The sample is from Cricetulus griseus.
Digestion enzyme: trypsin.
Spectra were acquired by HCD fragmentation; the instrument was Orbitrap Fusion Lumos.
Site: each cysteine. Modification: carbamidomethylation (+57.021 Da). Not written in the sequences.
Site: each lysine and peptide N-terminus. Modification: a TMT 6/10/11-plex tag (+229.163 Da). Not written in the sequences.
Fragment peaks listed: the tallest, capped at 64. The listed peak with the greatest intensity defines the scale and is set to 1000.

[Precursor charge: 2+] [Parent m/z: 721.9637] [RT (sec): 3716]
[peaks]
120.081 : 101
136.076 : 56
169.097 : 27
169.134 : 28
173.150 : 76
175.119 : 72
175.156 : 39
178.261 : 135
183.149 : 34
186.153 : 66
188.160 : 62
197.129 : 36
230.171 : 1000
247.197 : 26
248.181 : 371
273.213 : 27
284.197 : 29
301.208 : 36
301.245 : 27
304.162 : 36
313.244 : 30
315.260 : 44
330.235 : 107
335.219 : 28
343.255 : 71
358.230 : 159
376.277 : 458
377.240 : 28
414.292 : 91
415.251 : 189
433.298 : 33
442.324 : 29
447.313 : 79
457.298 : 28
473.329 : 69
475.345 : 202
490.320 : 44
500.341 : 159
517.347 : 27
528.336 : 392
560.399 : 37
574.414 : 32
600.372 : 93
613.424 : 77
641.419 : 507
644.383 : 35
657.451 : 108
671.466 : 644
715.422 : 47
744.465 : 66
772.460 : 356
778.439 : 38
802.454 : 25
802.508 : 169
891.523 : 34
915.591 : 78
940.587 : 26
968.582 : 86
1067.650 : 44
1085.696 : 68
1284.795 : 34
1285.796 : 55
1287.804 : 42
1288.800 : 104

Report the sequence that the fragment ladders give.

With m/z 721.9637 and charge 2+, the precursor has a neutral mass of 1441.913 Da.

y series, read from the C-terminus, beginning at water plus a proton (19.018):
y1 376.277: +357.259 = K(+229.16)
y2 475.345: +99.068 = V
y3 574.414: +99.069 = V
y4 671.466: +97.052 = P
y5 802.508: +131.042 = M
y6 915.591: +113.083 = L/I
y8 1085.696: +170.105 = a gap (could be A + V, or G + L/I, in either order)
MH+ minus the last y ion: 357.22 = Q with the terminal +229.16

Reading from the N-terminal end, the b series starts at a proton (1.007):
b1 358.230: +357.223 = Q with the terminal +229.16
b2 415.251: +57.021 = G
b3 528.336: +113.085 = L/I
b4 641.419: +113.083 = L/I
b5 772.460: +131.041 = M
b7 968.582: +196.122 = a gap (could be P + V, in either order)
b8 1067.650: +99.068 = V
MH+ less water exceeds the last b ion by 357.26, corresponding to K(+229.16)

The matching peptide is QGLLMPVVK; 1441.910 Da is its calculated mass. The ladders do not distinguish L from I.

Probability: 99%
Fragment matches: int(PV-CO) 169.134; int(PV) 197.129; intact tag 230.171; int(GLL) 284.197; a1 330.235; b1 358.230; y1 376.277; b2 415.251; y2 475.345; a3 500.341; b3 528.336; y3 574.414; a4 613.424; b4 641.419; y4 671.466; a5 744.465; b5 772.460; y5 802.508; y6 915.591; a7 940.587; b7 968.582; b8 1067.650; y8 1085.696